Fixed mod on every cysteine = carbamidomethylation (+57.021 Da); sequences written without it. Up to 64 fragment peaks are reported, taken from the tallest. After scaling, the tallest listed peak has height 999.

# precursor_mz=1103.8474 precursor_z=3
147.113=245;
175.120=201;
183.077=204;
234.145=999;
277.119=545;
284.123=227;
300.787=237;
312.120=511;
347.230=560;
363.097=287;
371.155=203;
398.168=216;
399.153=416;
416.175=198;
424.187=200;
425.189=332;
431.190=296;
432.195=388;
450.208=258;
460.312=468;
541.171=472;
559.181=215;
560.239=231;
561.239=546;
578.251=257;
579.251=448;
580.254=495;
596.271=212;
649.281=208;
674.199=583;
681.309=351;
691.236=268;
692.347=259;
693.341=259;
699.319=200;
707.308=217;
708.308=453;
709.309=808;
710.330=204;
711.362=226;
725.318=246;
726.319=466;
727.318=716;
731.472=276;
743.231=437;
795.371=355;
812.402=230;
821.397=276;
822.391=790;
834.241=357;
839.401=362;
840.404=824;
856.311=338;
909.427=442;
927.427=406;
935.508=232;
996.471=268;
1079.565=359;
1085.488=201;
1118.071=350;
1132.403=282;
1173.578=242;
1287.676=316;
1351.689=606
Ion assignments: y1 = 147.113, b2 = 183.077, y2 = 234.145, a3 = 284.123, b3 = 312.120, y3 = 347.230, int. SCD = 363.097, a4 = 371.155, b4 = 399.153, y4 = 460.312, b5-H2O = 541.171, b5 = 559.181, b6 = 674.199, y7 = 731.472, b7 = 834.241, y11 = 1079.565, y23^2+ = 1118.071, b10 = 1132.403, y24-NH3^2+ = 1173.578, y15 = 1351.689
Likeliest peptide: [Glu->pyro-Glu]-EAESCDCLQGFQLTHSLGGGTGSGM[Oxidation]GTLLISK
P(correct): 0.75
Precursor neutral mass: 3308.520 Da

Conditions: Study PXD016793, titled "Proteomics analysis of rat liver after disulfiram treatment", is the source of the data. Sample organism: Rattus norvegicus. Experimental condition: strain: Sprague-Dawley; material: liver; treatment: none (standard diet alone); dose: 0 mg/kg body weight; medium: standard diet; time: 12 weeks. The digestion used trypsin. Spectra were recorded on Q Exactive using HCD fragmentation.